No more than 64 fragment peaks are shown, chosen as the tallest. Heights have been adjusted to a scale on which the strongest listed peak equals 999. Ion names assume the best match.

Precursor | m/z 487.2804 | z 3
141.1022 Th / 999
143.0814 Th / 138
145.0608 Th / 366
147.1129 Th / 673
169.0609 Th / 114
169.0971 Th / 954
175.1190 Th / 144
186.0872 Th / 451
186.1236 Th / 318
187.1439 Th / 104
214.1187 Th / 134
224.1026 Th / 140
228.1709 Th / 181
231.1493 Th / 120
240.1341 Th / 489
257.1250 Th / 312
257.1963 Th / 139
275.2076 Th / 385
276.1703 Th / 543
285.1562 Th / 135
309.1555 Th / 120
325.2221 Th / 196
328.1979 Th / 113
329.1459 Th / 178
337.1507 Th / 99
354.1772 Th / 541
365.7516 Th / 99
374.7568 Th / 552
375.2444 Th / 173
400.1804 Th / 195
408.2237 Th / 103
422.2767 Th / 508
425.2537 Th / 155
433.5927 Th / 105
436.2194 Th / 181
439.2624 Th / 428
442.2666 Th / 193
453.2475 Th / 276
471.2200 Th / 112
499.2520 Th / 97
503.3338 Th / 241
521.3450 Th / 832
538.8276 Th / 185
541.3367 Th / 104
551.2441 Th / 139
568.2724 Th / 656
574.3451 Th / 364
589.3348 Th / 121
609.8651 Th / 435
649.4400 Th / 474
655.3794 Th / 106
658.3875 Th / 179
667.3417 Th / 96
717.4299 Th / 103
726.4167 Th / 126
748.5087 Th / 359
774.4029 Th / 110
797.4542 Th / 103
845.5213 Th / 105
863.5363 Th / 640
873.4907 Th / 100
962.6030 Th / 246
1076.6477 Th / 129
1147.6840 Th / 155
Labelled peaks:
PA-CO internal	141.1022
AA internal	143.0814
b2	145.0608
y1	147.1129
PA internal	169.0971
AN internal	186.0872
a3	214.1187
b3-H2O	224.1026
VK internal	228.1709
PAA internal	240.1341
AAN internal	257.1250
y2-H2O	257.1963
y2	275.2076
FK internal	276.1703
ANV internal	285.1562
y5++	325.2221
NVD internal	329.1459
PAAN internal	354.1772
y6++	374.7568
ANVD internal	400.1804
y3	422.2767
y12+++	439.2624
VDVK internal	442.2666
PAANV internal	453.2475
y4-H2O	503.3338
y4	521.3450
y9++	538.8276
PAANVD internal	568.2724
y10++	574.3451
y11++	609.8651
y5	649.4400
y12++	658.3875
y6	748.5087
y7-H2O	845.5213
y7	863.5363
y8	962.6030
y9	1076.6477
y10	1147.6840
Proposed sequence: GSPAANVDVKVFKK (secure, 99%)
Calculated mass: 1458.8195 Da
Precursor mass error: -0.1 ppm
Intensity explained: 81%
Bond coverage: 12 of 13
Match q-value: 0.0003
Organism: Equus caballus
Stretches of unproven order: G1-S2

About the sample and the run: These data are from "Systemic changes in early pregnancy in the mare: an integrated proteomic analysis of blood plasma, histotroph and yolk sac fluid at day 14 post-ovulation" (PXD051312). Derived from Equus caballus. Proteolysis: trypsin. Precursor fragmentation: HCD.